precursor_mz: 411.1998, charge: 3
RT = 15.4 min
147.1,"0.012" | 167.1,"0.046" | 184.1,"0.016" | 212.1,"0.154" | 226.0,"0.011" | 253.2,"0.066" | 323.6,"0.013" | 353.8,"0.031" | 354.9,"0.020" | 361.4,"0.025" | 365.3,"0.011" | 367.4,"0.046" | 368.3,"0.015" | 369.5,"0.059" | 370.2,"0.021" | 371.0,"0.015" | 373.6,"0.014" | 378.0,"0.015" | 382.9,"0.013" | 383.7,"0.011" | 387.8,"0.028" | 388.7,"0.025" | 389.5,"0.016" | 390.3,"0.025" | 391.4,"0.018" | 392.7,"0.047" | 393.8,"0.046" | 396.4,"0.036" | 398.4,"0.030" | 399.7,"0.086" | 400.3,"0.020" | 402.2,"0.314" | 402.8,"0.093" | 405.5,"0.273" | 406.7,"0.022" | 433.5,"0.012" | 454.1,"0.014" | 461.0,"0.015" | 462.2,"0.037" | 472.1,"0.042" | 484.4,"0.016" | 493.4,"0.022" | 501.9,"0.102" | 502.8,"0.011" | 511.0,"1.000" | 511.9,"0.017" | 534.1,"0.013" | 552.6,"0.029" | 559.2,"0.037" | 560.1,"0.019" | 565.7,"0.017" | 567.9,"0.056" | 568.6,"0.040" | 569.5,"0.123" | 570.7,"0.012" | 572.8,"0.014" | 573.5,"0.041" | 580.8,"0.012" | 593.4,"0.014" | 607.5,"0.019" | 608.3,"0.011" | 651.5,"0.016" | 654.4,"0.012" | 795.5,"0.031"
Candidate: PNPQGSFHYGK (confident, 99%)
Formula: C56H78N16O16; Calculated mass: 1230.5782 Da; Error: -0.5 ppm; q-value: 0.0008; Observed mass: 1230.578 Da; Order not fixed by the main ion series: P3-Q4, G5-H8, Y9-K11
What each peak is: 367.4 (y(3)); 795.5 (y(7)); 398.4 (y(7)²⁺); 511.0 (y(9)²⁺); 567.9 (y(10)²⁺); 212.1 (b(2)); 501.9 (y(9)-H2O²⁺); 405.5 (parent-H2O³⁺); 368.3 (y(3) isotope)

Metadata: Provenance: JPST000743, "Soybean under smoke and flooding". Experimental condition: organism: Glycine max. For digestion, trypsin was used. Recorded on LTQ Orbitrap. Expect fragment mass errors of up to 0.5 m/z.